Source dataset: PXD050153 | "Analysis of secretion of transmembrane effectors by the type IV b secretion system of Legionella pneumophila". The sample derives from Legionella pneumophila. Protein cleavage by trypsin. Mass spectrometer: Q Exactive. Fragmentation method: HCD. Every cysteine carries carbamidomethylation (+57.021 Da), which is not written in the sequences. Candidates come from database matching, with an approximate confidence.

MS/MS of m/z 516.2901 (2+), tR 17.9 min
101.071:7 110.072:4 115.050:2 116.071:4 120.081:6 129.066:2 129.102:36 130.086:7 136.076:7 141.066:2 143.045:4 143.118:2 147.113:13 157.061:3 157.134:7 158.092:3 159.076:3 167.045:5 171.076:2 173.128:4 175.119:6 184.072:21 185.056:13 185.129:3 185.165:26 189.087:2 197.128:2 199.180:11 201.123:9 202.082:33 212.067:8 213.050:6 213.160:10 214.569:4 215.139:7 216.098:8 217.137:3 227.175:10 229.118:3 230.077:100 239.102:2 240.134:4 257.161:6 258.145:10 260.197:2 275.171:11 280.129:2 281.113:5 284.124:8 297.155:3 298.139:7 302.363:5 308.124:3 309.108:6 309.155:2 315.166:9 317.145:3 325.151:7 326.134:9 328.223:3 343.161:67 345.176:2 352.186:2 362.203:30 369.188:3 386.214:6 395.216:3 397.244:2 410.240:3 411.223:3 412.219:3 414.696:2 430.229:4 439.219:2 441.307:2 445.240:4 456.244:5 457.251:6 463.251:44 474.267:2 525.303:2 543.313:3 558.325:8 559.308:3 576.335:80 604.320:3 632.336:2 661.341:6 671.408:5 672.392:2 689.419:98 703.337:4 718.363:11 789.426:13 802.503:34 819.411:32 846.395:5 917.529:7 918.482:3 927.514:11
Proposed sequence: NDIILTSQK (confident, 99%)
Molecular formula: C44H78N12O16 | Calculated mass: 1030.5659 Da | Mass error: -0.2 ppm | Matched intensity: 69% | Bonds covered: 8 of 8 | Observed mass: 1030.566 Da
Fragment matches:
230.077 → b2
689.419 → y6
576.335 → y5
343.161 → b3
463.251 → y4
129.102 → y1-18
802.503 → y7
202.082 → a2
362.203 → y3
147.113 → y1
199.180 → int II-28
275.171 → y2
258.145 → y2-17
227.175 → int II
326.134 → b3-17
201.123 → int DI-28
315.166 → a3
558.325 → y5-18
212.067 → b2-18
216.098 → int SQ
325.151 → b3-18
130.086 → y1-17
917.529 → y8
101.071 → Q immonium
215.139 → int LT
257.161 → y2-18
213.050 → b2-17
456.244 → b4
671.408 → y6-18
445.240 → y4-18
430.229 → int LTSQ
317.145 → int TSQ
328.223 → int ILT
229.118 → int DI
559.308 → y5-17
345.176 → y3-17
439.219 → b4-17
672.392 → y6-17
197.128 → int LT-18
171.076 → int TS-18
189.087 → int TS
441.307 → int IILT